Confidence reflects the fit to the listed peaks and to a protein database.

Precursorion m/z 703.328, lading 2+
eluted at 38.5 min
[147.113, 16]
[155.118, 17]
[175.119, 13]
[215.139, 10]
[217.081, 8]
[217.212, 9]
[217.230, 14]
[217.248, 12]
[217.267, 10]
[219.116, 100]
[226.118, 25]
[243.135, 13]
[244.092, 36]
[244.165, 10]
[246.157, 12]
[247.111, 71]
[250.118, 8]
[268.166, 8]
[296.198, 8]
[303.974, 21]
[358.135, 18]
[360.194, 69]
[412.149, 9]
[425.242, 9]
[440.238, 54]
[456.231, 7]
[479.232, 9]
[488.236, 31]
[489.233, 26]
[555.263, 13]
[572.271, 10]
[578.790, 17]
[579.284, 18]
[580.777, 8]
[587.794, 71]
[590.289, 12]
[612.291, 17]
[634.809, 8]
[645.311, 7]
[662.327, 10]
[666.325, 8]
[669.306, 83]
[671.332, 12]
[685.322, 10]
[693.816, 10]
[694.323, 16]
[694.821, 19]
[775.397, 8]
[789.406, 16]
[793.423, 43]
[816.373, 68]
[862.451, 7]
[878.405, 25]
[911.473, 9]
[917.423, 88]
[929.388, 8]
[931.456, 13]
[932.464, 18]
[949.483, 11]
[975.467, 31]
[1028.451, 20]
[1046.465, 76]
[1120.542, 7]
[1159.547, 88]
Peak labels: y1 175.12, y2 246.16, y4 440.24, y5 555.26, y6 612.29, y7 669.31, y8 816.37, y9 917.42, y10 1046.47, y11 1159.55, b2 247.11, b3 360.19, b4 489.23, b5 590.29, y10-H2O 1028.45, b3-CH4SO 296.20, b4-CH4SO 425.24, b5-H2O 572.27, a2 219.12, parent-CH4SO++ 671.33, parent-H2O++ 694.32, parent-NH3++ 694.82, int LE-CO 215.14, int LE 243.14
First choice: M(+15.99)VLETFGGDGHAR - 99%
Calculated mass: 1404.6456 Da | Matched intensity: 59% | From protein: Fibrinogen alpha chain (FGA, P02672) | Observed mass: 1404.641 Da

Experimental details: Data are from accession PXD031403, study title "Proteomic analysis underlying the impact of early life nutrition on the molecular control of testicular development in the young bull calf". Taxon: Bos taurus. The protein sample was treated with trypsin for digestion. The spectra come from Q Exactive, and fragmentation was by HCD.